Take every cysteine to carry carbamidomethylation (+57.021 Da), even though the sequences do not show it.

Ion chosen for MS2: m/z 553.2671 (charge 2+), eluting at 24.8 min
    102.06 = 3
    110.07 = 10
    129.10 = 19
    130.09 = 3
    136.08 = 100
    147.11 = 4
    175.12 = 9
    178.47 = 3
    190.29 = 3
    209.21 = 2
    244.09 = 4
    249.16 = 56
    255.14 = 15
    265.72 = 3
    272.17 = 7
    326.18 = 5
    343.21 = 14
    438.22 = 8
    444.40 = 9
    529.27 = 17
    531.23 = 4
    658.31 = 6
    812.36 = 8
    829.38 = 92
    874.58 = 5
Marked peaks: y1 175.12, y2 272.17, y3 343.21, y5 529.27, y6 658.31, y8 829.38, y2-NH3 255.14, y3-NH3 326.18, y8-NH3 812.36, a2 249.16, int NE 244.09, immonium E 102.06, immonium Y 136.08
Proposed sequence: YIGNEGEAPR [99%]
Calculated mass: 1104.5200 Da
Mass error: -0.3 ppm
Backbone bonds with an ion: 6 of 9
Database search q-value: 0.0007
Precursor neutral mass: 1104.520 Da
Stretches of unproven order: Y1-I2, G3-N4, G6-E7

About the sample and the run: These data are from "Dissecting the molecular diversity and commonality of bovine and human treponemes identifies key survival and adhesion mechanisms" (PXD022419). Conditions of this sample: material: cell pellet. Proteins were digested with trypsin. Spectra were acquired on Q Exactive.